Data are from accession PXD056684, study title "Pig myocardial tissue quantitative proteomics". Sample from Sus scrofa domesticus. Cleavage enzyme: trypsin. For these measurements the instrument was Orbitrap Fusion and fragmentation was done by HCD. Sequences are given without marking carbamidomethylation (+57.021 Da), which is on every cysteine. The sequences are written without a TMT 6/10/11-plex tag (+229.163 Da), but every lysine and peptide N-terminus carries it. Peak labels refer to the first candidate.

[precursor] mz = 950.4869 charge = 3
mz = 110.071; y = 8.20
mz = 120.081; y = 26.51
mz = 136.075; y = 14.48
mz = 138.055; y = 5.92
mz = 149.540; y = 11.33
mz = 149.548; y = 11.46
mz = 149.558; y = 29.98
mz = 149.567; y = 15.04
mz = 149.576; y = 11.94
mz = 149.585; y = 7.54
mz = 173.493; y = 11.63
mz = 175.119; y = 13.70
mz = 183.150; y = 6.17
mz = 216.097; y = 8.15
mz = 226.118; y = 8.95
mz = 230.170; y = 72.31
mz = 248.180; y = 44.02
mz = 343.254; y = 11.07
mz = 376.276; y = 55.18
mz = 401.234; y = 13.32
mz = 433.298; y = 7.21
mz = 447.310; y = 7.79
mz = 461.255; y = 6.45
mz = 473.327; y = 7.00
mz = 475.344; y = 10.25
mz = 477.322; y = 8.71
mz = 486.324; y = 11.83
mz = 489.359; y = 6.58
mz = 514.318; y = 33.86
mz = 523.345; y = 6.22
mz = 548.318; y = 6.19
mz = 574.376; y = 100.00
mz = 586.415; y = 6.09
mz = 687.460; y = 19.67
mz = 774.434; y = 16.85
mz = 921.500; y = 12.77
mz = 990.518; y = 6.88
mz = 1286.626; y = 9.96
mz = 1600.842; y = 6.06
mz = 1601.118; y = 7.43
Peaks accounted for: 574.376 [y_3+]; 230.170 [cleaved tag]; 376.276 [y_1+]; 514.318 [b_3+]; 120.081 [immonium F]; 687.460 [y_4+]; 774.434 [b_5+]; 136.075 [immonium Y]; 401.234 [b_2+]; 921.500 [b_6+]; 486.324 [a_3+]; 1286.626 [b_9+]; 477.322 [y_2+]; 216.097 [internal-TN]; 990.518 [b_7-H2O+]
Peptide: NGLPYFSYDLGSGDTNTMIPTK, good
Modified residues: only the fixed ones; Elemental formula: C122[13C]8H199N27[15N]2O40S; Backbone bonds with an ion: 9 of 21; Order not fixed by the main ion series: N1-G2, P4-Y5, S7-D9, L10-M18